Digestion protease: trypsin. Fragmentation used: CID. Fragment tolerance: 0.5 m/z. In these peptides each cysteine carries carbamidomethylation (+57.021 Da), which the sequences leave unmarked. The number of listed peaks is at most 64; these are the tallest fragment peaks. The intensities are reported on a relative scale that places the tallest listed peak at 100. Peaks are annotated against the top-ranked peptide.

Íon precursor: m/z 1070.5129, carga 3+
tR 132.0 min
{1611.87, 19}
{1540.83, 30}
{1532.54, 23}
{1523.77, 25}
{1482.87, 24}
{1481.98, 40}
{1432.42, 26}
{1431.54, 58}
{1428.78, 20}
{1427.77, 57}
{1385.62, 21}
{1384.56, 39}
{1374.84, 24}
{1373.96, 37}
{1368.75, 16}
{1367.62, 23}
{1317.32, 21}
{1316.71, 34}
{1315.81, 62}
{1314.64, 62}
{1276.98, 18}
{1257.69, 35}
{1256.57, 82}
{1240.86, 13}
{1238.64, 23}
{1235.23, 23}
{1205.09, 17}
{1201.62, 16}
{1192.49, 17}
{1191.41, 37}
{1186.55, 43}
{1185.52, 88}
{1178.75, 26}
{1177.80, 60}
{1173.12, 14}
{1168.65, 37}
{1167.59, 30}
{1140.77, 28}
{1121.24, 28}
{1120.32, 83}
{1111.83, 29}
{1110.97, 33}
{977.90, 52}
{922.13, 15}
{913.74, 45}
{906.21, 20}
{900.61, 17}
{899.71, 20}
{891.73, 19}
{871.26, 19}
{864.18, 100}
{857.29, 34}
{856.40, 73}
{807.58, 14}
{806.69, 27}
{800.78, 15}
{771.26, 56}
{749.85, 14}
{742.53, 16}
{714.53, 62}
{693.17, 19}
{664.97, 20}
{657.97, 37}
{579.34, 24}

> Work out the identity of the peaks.
864.18	b15++
1185.52	y10
1120.32	b20++
1256.57	y11
856.40	y7
714.53	b12++
1314.64	b11
1177.80	b21++
1431.54	b25++
1427.77	b12
977.90	b17++
913.74	b16++
1186.55	y10 M+1
1481.98	b26++
1384.56	y12
1373.96	b24++
657.97	b11++
1257.69	y11 M+1
857.29	y7 M+1
1167.59	y10-H2O
1540.83	b13
806.69	b14++
579.34	y5
1238.64	y11-H2O
1367.62	y12-NH3
1532.54	b27++
1385.62	y12 M+1
1428.78	b12 M+1
1611.87	b14
1276.98	y22++
742.53	y13++ or y6
1201.62	b10
1368.75	y12-NH3 M+1

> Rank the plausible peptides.
1. VDLQDSHDQYIIIADVQALTDNYDDTTK (near certain, 99%)